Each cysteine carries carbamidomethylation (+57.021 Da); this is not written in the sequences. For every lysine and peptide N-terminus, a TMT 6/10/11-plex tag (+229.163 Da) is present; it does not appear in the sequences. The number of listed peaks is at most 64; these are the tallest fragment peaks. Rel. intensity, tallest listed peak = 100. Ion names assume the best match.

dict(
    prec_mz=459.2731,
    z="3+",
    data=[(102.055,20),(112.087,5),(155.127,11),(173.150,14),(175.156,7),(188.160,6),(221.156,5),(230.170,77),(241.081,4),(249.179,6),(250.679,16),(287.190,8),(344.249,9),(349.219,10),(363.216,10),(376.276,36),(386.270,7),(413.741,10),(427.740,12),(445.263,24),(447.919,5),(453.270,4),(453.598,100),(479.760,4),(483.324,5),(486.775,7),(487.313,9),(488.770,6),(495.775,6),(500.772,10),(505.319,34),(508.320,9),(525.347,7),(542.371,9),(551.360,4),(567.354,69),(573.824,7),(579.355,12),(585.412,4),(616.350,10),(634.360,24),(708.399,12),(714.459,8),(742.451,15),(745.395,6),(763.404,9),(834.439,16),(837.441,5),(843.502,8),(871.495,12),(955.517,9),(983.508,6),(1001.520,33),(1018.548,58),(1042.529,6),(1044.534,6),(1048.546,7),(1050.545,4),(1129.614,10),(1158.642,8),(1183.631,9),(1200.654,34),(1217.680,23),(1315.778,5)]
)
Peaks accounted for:
p-NH3³⁺	453.598
whole tag	230.170
y1	376.276
y2	505.319
y3	634.360
immonium E	102.055
y5	834.439
b4	742.451
b5-NH3²⁺	427.740
b5	871.495
b4-NH3²⁺	363.216
b6²⁺	500.772
y3-H2O	616.350
b2	542.371
y4	763.404
a5	843.502
a4	714.459
b1	386.270
b2-NH3	525.347
y6²⁺	495.775
b6-NH3	983.508
y4-H2O	745.395
immonium R-NH3	112.087
a3	585.412
p-H2O³⁺	453.270
Leading candidate: RRAEEEK - very high, 99%
PTMs: only the fixed ones | Elemental formula: C52[13C]8H104N16[15N]2O18 | Backbone bonds with an ion: 6 of 6 | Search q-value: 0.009 | Protein's organism: Homo sapiens

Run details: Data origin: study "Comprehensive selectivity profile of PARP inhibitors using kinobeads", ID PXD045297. The sample was taken from Homo sapiens. Conditions of this sample: material: lysate mix of HEK293, K-562, HepG2 cells and placenta; method: kinobeads pull-down, TMT labelled. Digestion: trypsin.